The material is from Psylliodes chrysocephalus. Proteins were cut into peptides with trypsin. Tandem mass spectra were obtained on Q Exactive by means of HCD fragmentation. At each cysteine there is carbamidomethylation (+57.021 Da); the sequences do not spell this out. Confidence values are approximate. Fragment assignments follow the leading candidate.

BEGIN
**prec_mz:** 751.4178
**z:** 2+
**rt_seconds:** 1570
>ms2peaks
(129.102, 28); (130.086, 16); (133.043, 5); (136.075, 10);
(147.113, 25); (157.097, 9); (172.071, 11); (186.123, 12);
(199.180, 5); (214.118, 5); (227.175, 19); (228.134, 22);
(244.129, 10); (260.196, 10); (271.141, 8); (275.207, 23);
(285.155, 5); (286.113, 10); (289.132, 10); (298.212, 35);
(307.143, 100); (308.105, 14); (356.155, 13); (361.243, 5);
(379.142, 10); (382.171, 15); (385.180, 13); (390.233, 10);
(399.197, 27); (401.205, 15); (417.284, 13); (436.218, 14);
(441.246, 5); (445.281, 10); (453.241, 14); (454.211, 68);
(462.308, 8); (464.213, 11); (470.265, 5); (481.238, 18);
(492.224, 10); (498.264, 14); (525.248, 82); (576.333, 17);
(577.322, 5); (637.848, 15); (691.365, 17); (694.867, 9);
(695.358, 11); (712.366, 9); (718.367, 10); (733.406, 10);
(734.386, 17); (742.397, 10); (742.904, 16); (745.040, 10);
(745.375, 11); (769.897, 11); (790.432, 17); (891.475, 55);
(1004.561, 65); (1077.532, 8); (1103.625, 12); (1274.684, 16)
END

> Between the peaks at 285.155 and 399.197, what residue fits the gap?
The two peaks differ by 114.042; this matches asparagine (N), residue mass 114.043.

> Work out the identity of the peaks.
147.113 (y1 +K) | 275.207 (y2 +K) | 390.233 (y3 +D) | 576.333 (y5 +SV) | 691.365 (y6 +D) | 790.432 (y7 +V) | 891.475 (y8 +T) | 1004.561 (y9 +L) | 1103.625 (y10 +V) | 1274.684 (y12 +GN) | 637.848 (y12(2+)) | 694.867 (y13(2+) +N) | 228.134 (b2 +LN) | 285.155 (b3 +G) | 399.197 (b4 +N) | 498.264 (b5 +V) | 129.102 (y1-H2O) | 130.086 (y1-NH3) | 382.171 (b4-NH3) | 481.238 (b5-NH3) | 742.904 (precursor-NH3(2+)) | 271.141 (int. GNV) | 286.113 (int. NGN) | 385.180 (int. NGNV) | 401.205 (int. VDSV)

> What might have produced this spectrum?
LNGNVLTVDSVDKK (prob. 0.99)

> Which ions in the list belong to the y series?
y1, y2, y3, y5, y6, y7, y8, y9, y10, y12 and y13.

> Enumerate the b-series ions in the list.
b2, b3, b4 and b5.

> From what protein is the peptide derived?
Uncharacterized protein (PSYICH_LOCUS3426, A0A9P0G9R7), residues 85 to 98.

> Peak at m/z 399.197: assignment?
m/z: 399.197 | Ion: b4 | Description: the first 4 residues (LNGN), charge 1+